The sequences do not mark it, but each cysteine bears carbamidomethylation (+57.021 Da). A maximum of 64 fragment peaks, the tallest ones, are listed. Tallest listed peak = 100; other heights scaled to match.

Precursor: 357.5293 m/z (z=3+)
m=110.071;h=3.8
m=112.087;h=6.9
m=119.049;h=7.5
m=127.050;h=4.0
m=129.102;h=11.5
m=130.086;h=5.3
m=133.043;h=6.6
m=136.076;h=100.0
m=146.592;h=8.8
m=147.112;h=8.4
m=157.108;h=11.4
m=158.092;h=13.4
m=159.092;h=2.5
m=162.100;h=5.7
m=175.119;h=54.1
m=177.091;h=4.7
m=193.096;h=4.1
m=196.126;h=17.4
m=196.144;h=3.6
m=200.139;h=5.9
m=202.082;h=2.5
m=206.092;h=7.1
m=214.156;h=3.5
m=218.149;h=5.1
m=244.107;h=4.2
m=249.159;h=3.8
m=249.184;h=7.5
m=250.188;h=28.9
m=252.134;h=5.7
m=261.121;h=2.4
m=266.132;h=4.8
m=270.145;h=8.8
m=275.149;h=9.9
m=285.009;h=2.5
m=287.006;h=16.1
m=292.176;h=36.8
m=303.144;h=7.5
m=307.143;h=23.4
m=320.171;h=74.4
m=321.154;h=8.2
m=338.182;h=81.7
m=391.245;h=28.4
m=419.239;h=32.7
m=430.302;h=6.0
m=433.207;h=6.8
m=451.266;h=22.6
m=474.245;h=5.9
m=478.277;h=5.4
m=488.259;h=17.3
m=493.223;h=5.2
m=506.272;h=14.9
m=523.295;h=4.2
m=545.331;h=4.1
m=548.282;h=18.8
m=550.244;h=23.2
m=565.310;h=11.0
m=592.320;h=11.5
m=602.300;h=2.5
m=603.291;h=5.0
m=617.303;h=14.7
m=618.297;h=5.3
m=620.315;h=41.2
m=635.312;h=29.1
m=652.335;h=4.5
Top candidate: RYVSNIYR [firm]
PTMs: none | Monoisotopic mass: 1069.5669 Da | Precursor error: -0.8 ppm | Explained intensity: 68% | Organism: Homo sapiens | Order not shown by the fragments: R1-Y2
Identified fragments: 136.076 imm(Y) | 338.182 y2+ | 320.171 b2+ | 175.119 y1+ | 620.315 b5+ | 292.176 a2+ | 419.239 b3+ | 635.312 y5-NH3+ | 391.245 a3+ | 451.266 y3+ | 548.282 y4-NH3+ | 488.259 b4-H2O+ | 506.272 b4+ | 158.092 y1-NH3+ | 592.320 a5+ | 157.108 y1-H2O+ | 565.310 y4+ | 321.154 y2-NH3+ | 303.144 b2-NH3+ | 112.087 imm(R-NH3) | 478.277 a4+ | 603.291 b5-NH3+ | 652.335 y5+ | 202.082 internal SN | 602.300 b5-H2O+

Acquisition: The biological material was derived from Homo sapiens. Proteolytic enzyme: trypsin. The method of fragmentation was HCD.